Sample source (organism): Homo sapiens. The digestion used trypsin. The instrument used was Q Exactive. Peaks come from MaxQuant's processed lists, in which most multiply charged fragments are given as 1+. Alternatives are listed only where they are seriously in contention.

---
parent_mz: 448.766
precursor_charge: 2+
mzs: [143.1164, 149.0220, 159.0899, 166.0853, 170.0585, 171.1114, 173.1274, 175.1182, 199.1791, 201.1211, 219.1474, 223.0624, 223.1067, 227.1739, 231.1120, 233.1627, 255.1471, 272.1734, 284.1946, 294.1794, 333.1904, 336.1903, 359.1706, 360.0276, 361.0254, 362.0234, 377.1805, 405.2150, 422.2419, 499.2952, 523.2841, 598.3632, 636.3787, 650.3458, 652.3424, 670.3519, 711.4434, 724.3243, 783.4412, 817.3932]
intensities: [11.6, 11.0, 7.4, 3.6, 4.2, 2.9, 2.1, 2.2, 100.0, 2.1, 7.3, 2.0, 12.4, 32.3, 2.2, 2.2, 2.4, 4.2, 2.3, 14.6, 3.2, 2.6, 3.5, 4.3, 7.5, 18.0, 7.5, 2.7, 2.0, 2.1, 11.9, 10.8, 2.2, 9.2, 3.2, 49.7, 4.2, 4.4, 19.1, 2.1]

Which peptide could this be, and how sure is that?
ILFTQFK [confident]

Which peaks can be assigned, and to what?
| m/z | ion |
|---|---|
| 199.1791 | a2 |
| 670.3519 | y5 |
| 227.1739 | b2 |
| 783.4412 | y6 |
| 294.1794 | y2 |
| 523.2841 | y4 |
| 377.1805 | internal-FTQ |
| 359.1706 | internal-FTQ-H2O |
| 652.3424 | y5-H2O |
| 405.2150 | y3-NH3 |
| 422.2419 | y3 |

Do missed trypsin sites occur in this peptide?
None present.

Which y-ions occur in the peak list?
y2, y3, y4, y5 and y6.

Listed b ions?
b2.

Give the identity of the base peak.
The peak at m/z 199.1791 is a2: the first 2 residues (IL), charge 1+, minus CO.